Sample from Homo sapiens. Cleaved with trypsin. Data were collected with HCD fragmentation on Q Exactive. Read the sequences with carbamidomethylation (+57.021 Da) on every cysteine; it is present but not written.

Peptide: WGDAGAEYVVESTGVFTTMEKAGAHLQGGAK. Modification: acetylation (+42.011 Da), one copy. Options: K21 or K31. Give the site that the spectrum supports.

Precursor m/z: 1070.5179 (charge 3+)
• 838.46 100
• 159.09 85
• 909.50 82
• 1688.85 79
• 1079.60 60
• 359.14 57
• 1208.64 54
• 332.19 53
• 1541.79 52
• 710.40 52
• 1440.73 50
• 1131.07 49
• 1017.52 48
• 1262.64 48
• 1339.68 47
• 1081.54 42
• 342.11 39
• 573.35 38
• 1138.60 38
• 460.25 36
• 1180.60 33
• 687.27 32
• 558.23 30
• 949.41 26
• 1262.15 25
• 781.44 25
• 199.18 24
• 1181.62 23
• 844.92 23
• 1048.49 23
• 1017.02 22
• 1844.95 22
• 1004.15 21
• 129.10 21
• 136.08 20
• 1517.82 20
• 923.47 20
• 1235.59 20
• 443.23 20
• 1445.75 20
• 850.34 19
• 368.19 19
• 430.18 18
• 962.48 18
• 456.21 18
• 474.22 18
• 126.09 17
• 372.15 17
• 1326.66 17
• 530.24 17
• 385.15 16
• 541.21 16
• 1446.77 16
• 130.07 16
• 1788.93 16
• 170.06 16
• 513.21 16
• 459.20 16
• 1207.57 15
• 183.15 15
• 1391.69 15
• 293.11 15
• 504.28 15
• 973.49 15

Agreement with y4 at 332.19, y9 at 838.46 and y10 at 909.50 is found for K21 but not for K31. The residue carrying it is K21: WGDAGAEYVVESTGVFTTMEK[Acetyl]AGAHLQGGAK.

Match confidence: 0.90
Peak assignments: y4 (332.19), y5 (460.25), y6 (573.35), y7 (710.40), y8 (781.44), y9 (838.46), y10 (909.50), y11 (1079.60), y12 (1208.64), y13 (1339.68), y14 (1440.73), y15 (1541.79), y16 (1688.85), y16^2+ (844.92), y18 (1844.95), y19^2+ (973.49), y20^2+ (1017.02), y21^2+ (1081.54), y22^2+ (1131.07), y23^2+ (1180.60), y24^2+ (1262.15), y25^2+ (1326.66), b3 (359.14), b4 (430.18), b6 (558.23), b7 (687.27), b8 (850.34), b9 (949.41), b10 (1048.49), y1-H2O (129.10), y5-NH3 (443.23), a6 (530.24), int(EY) (293.11), immonium K(ac)-NH3 (126.09), immonium Y (136.08), immonium W (159.09), y20^2+ 13C (1017.52)